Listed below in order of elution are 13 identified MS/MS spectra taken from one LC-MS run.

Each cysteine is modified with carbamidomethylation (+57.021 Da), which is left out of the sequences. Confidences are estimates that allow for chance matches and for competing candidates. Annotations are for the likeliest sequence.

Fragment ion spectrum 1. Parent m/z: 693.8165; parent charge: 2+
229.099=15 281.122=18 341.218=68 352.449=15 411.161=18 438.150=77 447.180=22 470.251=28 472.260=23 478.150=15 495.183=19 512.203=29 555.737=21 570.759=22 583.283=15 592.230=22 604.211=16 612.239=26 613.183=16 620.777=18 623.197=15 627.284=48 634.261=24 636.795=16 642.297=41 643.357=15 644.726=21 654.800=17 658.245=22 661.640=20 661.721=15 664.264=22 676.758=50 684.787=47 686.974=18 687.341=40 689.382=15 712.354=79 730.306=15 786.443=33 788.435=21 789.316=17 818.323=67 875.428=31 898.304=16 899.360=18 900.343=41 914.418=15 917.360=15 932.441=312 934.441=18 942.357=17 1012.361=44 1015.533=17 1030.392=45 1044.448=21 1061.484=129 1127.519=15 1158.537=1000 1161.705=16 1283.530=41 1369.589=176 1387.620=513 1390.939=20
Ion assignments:
341.22: y3 +PPK
470.25: y4 +E
712.35: y6 +NQ
875.43: y7 +Y
932.44: y8 +G
1061.48: y9 +E
1158.54: y10 +P
636.80: y11(2+) +N
512.20: b5
789.32: b7 +YN
917.36: b8 +Q
914.42: y8-18
1044.45: y9-17
570.76: y10-18(2+)
495.18: b5-17
658.25: b6-17
899.36: b8-18
900.34: b8-17
Candidates, best first:
1) NNPEGYNQEPPK (very strong, 99%)
Share of listed intensity explained: 51%
Bond coverage: 9 of 11
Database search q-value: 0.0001

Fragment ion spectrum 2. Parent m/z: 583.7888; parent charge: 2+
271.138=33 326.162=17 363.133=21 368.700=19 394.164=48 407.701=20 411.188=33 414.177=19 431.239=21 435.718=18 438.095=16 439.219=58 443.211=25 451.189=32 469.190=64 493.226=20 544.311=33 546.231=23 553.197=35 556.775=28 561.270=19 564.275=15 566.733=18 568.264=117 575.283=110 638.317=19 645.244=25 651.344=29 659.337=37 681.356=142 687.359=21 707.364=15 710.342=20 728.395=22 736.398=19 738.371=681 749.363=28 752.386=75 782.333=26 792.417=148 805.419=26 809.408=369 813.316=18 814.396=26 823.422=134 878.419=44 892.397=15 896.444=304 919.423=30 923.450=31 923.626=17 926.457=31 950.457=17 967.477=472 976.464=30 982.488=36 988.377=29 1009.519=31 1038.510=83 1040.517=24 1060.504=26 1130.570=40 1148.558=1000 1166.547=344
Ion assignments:
568.26: y4
681.36: y5 +L
738.37: y6 +G
809.41: y7 +A
896.44: y8 +S
967.48: y9 +A
1038.51: y10 +A
271.14: b3 +QAA
878.42: y8-18
950.46: y9-17
710.34: b8-18
575.28: precursor-17(2+)
Candidates, best first:
1) QAASAGLEYTR (very strong, 99%)
Share of listed intensity explained: 45%
Bond coverage: 7 of 10
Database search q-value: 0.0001

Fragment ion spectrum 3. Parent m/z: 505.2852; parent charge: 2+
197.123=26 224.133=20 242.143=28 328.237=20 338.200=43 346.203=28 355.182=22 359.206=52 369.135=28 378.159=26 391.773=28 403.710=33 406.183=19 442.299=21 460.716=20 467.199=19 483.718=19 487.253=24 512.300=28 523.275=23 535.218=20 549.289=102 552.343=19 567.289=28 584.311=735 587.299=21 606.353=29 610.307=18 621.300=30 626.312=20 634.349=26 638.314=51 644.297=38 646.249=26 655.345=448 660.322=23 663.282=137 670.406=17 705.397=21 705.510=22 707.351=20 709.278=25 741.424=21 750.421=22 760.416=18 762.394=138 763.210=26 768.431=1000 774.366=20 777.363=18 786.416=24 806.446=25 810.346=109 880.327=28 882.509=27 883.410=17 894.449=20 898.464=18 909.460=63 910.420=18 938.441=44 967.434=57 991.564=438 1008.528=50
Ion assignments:
359.21: y3 +PSR
487.25: y4 +Q
584.31: y5 +P
655.35: y6 +A
768.43: y7 +L
567.29: y5-17
638.31: y6-17
750.42: y7-18
338.20: b3-17
634.35: b6-17
Candidates, best first:
1) QILAPQPSR (very strong, 99%)
Share of listed intensity explained: 53%
Bond coverage: 5 of 8
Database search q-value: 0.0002

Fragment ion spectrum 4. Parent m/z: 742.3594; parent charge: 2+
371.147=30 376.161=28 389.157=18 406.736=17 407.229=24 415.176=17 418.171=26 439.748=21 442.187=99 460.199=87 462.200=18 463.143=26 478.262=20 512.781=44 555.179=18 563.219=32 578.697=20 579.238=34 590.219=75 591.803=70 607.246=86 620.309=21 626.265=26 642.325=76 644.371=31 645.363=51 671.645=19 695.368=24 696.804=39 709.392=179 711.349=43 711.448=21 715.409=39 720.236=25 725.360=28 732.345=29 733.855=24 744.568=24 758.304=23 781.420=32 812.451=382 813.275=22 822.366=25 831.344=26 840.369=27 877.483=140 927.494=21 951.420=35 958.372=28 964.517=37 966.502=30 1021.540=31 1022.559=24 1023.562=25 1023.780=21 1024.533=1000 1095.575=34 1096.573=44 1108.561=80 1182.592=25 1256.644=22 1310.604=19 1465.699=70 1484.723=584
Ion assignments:
644.37: y6
715.41: y7 +A
812.45: y8 +P
406.74: y8(2+)
927.49: y9 +D
1024.53: y10 +P
512.78: y10(2+)
1095.58: y11 +A
1182.59: y12 +S
591.80: y12(2+)
642.33: y13(2+) +T
389.16: b4
460.20: b5 +A
840.37: b9
371.15: b4-18
442.19: b5-18
822.37: b9-18
733.86: precursor-17(2+)
1096.57: y11 iso1
Candidates, best first:
1) AETSAPDPAPTTVAR (very strong, 99%)
Share of listed intensity explained: 49%
Bond coverage: 8 of 14
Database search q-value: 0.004
Likely also present: NNFSGSPAPPPAATR, charge 2, m/z 742.37; its peaks: b3 376.16, b6 607.25, y7 709.39, y9 877.48, y10 964.52, y11 1021.54

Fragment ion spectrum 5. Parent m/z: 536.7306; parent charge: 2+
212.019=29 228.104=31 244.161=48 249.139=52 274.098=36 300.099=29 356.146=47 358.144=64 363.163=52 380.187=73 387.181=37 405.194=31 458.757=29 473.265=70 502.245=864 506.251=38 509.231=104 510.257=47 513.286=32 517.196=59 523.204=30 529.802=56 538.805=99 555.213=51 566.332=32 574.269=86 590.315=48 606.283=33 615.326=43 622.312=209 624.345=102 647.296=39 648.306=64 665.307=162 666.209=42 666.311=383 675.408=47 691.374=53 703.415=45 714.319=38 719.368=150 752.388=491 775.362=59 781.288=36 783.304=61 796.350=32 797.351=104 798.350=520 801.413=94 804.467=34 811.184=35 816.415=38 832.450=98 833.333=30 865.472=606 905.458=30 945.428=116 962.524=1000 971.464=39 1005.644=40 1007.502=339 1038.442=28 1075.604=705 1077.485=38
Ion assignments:
405.19: y3 +EEK
502.25: y4 +P
665.31: y5 +Y
796.35: y6 +M
387.18: y3-18
647.30: y5-18
Candidates, best first:
1) EFMYPEEK (strong, 90%)
Share of listed intensity explained: 14%
Bond coverage: 4 of 7
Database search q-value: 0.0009

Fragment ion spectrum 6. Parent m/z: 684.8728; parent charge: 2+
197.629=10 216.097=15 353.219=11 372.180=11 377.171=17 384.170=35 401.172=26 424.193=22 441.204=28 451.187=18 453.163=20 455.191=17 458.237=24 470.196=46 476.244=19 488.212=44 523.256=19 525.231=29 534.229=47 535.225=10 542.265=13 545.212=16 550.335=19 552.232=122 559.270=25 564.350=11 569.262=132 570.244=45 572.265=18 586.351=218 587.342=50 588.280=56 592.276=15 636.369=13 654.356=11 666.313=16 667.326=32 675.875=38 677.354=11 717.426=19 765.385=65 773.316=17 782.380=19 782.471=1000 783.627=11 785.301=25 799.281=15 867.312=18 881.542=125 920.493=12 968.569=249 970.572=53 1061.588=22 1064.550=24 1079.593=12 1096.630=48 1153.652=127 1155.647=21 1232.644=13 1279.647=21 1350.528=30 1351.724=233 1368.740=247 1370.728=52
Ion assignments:
586.35: y6
782.47: y8 +PV
881.54: y9 +V
968.57: y10 +S
1096.63: y11 +Q
1153.65: y12 +G
216.10: b2 +TN
401.17: b4 +GQ
488.21: b5 +S
1079.59: y11-17
470.20: b5-18
569.26: b6-18
570.24: b6-17
666.31: b7-18
765.39: b8-18
675.88: precursor-18(2+)
1368.74: precursor
353.22: PIAA internal
Candidates, best first:
1) TNGQSVPVPIAASK (strong, 90%)
Share of listed intensity explained: 65%
Bond coverage: 6 of 13
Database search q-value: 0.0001

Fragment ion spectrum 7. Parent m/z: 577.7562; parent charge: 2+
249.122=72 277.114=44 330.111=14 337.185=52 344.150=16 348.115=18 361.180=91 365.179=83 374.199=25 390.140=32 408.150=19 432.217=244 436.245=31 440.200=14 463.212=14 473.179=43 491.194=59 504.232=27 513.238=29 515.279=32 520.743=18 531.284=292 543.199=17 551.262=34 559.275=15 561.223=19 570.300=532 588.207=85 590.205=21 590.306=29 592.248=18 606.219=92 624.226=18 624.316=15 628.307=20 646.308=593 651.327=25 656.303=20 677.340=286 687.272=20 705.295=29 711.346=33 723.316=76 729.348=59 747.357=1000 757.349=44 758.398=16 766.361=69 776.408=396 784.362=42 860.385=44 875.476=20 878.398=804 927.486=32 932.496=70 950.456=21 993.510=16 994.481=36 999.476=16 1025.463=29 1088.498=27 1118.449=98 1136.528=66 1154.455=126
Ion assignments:
361.18: y3 +GER
432.22: y4 +A
531.28: y5 +V
646.31: y6 +D
747.36: y7 +T
878.40: y8 +M
1025.46: y9 +F
513.24: y9(2+)
277.11: b2 +EF
408.15: b3 +M
624.23: b5 +TD
344.15: y3-17
628.31: y6-18
729.35: y7-18
365.18: y7-18(2+)
860.39: y8-18
504.23: y9-18(2+)
390.14: b3-18
491.19: b4-18
606.22: b5-18
705.30: b6-18
249.12: a2
Candidates, best first:
1) EFMTDVAGER (very strong, 99%)
Share of listed intensity explained: 59%
Bond coverage: 7 of 9
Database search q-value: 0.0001

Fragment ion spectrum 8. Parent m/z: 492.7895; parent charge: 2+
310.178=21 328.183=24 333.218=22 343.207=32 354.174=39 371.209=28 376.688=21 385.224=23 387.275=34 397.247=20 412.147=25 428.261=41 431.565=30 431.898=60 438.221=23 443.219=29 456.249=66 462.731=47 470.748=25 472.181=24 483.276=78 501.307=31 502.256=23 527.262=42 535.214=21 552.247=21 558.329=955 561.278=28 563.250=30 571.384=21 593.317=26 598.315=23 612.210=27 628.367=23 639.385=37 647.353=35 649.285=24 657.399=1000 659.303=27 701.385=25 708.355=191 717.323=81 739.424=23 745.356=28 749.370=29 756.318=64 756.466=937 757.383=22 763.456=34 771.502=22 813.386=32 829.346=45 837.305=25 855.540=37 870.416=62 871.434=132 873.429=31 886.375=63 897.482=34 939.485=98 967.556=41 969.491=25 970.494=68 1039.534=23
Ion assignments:
387.28: y3 +IVR
501.31: y4 +N
558.33: y5 +G
657.40: y6 +V
756.47: y7 +V
855.54: y8 +V
328.18: b3 +EVV
598.32: b6 +VGN
310.18: b3-18
Candidates, best first:
1) EVVVGNIVR (very strong, 99%)
Share of listed intensity explained: 58%
Bond coverage: 6 of 8
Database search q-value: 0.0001

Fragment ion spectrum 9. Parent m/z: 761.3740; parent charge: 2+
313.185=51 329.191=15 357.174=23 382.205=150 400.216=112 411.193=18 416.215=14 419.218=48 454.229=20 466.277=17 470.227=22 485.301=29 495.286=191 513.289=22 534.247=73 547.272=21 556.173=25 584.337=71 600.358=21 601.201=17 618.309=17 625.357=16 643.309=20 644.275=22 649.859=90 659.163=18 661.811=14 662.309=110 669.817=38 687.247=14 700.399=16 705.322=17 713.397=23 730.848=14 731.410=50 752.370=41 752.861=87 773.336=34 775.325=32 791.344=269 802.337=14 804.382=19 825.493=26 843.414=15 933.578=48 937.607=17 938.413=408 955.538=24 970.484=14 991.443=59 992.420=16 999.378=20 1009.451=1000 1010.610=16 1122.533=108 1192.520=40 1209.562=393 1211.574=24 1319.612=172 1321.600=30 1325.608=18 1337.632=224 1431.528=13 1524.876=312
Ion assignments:
419.22: y4
534.25: y5 +D
662.31: y6 +Q
791.34: y7 +E
938.41: y8 +F
1009.45: y9 +A
1122.53: y10 +I
1209.56: y11 +S
1337.63: y12 +Q
313.19: b3 +AIQ
400.22: b4 +S
584.34: b6 +IA
731.41: b7 +F
773.34: y7-18
991.44: y9-18
992.42: y9-17
1319.61: y12-18
382.21: b4-18
495.29: b5-18
713.40: b7-18
843.41: b8-17
970.48: b9-18
752.37: precursor-18(2+)
752.86: precursor-17(2+)
Candidates, best first:
1) AIQSIAFEQDGNTK (very strong, 99%)
Share of listed intensity explained: 75%
Bond coverage: 9 of 13
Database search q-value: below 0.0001

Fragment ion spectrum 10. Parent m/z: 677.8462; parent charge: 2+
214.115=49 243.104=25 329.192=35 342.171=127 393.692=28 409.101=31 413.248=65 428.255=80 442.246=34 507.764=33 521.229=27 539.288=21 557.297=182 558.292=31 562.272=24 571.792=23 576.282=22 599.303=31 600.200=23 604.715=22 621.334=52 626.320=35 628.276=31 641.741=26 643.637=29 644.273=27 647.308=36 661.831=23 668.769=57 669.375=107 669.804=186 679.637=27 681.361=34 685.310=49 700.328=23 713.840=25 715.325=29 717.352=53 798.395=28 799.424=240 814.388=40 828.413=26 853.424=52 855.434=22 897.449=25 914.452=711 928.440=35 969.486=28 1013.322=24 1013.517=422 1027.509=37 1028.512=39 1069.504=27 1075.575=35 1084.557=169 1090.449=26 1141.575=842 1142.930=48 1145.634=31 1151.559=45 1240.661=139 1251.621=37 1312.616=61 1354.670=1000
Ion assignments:
329.19: y3 +GPR
428.26: y4 +V
557.30: y5 +E
799.42: y7 +EL
914.45: y8 +D
1013.52: y9 +V
1084.56: y10 +A
1141.58: y11 +G
1240.66: y12 +V
214.12: b2 +NV
342.17: b4 +GA
685.31: b7 +VDE
798.40: b8 +L
539.29: y5-18
Candidates, best first:
1) NVGAVDELEVGPR (very strong, 99%)
Share of listed intensity explained: 52%
Bond coverage: 10 of 12
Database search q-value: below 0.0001

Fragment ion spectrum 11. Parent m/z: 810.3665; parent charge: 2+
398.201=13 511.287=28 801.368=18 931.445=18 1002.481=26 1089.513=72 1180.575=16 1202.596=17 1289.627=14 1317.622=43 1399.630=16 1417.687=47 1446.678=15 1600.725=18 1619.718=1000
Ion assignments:
1180.58: y10
1317.62: y11 +H
1446.68: y12 +E
801.37: precursor-18(2+)
Candidates, best first:
1) [+42.0106]-MEHGACNVIYIDR (strong, 90%)
Share of listed intensity explained: 7%
Bond coverage: 3 of 12
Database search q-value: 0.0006

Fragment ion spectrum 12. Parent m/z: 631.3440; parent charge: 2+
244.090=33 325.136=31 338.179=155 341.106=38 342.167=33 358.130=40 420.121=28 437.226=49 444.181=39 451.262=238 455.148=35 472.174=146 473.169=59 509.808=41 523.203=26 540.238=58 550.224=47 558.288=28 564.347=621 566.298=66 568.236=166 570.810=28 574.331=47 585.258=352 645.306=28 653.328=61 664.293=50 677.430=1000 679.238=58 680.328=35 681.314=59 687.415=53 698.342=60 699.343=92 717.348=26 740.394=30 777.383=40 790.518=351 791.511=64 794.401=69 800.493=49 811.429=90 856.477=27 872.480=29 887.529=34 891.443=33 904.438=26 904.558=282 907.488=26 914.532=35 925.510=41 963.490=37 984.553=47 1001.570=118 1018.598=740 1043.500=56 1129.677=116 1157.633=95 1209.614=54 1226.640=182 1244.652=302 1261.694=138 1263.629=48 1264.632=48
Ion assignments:
338.18: y2 +YR
451.26: y3 +I
564.35: y4 +I
677.43: y5 +I
790.52: y6 +L
904.56: y7 +N
1018.60: y8 +N
509.81: y8(2+)
244.09: b2 +DQ
358.13: b3 +N
472.17: b4 +N
585.26: b5 +L
698.34: b6 +I
811.43: b7 +I
887.53: y7-17
1001.57: y8-17
341.11: b3-17
455.15: b4-17
568.24: b5-17
680.33: b6-18
681.31: b6-17
794.40: b7-17
907.49: b8-17
444.18: a4
Candidates, best first:
1) DQNNLIIIYR (very strong, 99%)
Share of listed intensity explained: 67%
Bond coverage: 7 of 9
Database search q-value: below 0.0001

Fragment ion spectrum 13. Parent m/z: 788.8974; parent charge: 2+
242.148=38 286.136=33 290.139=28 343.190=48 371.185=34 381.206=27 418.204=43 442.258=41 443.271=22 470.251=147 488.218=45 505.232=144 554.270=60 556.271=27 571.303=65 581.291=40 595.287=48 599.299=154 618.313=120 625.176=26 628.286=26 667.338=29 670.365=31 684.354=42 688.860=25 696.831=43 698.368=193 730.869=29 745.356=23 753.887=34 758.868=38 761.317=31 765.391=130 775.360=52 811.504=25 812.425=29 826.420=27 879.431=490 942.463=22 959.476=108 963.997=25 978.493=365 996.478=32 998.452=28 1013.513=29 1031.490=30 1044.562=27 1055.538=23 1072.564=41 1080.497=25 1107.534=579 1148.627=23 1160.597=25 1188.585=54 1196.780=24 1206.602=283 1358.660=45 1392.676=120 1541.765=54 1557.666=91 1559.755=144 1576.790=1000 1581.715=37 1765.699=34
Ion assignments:
290.14: y2 +DR
418.20: y3 +Q
505.23: y4 +S
618.31: y5 +L
765.39: y6 +F
879.43: y7 +N
978.49: y8 +V
1107.53: y9 +E
554.27: y9(2+)
1206.60: y10 +V
1392.68: y12 +GE
696.83: y12(2+)
242.15: b3 +ALG
371.19: b4 +E
470.25: b5 +V
599.30: b6 +E
698.37: b7 +V
959.48: b9 +NF
1072.56: b10 +L
1188.59: y10-18
595.29: y10-17(2+)
581.29: b6-18
1055.54: b10-17
571.30: a6
1044.56: a10
1576.79: precursor
286.14: GEV internal
Candidates, best first:
1) ALGEVEVNFLSQDR (very strong, 99%)
Share of listed intensity explained: 77%
Bond coverage: 11 of 13
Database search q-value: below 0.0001

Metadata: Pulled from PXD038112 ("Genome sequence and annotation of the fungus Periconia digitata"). This one is from Periconia digitata. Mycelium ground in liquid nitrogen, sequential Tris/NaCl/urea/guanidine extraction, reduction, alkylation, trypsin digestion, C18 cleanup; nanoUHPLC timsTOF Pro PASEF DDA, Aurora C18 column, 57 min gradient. Protein digestion was performed with trypsin. These spectra were measured on timsTOF Pro.